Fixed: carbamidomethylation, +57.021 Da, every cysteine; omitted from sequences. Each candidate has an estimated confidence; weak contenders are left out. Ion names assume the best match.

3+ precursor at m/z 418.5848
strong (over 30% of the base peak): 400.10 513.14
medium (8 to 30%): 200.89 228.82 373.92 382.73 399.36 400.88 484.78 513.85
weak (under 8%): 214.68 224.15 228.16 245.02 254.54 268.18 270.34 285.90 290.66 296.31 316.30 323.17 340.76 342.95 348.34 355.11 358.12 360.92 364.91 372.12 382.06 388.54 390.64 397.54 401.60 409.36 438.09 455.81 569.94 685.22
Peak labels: {"a2+": 200.89, "b2+ or b5++": 228.82, "b3+": 285.90, "b4+": 342.95, "y6++": 400.10, "y8++": 484.78, "y9++": 513.14, "y5+": 685.22}
Peptide matches:
* DLGGLIFIHLR (0.99)
Calculated monoisotopic mass: 1252.7292 Da | Precursor error: +2.7 ppm | Bonds covered: 5 of 10 | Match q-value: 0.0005 | Protein match: Aspartate--tRNA ligase (aspS, A0A2T5IKC0) | Residues: 31-41 | Protein's organism: Trichococcus patagoniensis | Observed mass: 1252.733 Da

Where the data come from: The sample was obtained from Trichococcus patagoniensis. Cells lysed by French press; 40 µg protein run briefly on SDS gel, Coomassie stained, reduced and carbamidomethylated, cut into 4 slices, in-gel trypsin digestion; nanoLC–LTQ-Orbitrap XL MS/MS. Conditions of this sample: strain: DSM 18806T; material: cells; treatment: growth at 30 °C; extract: French press lysate, in-gel tryptic digest; fraction: gel slice a. Proteolytic enzyme: trypsin. Fragmentation | CID. Low-resolution MS/MS; allow 0.5 m/z on fragment masses.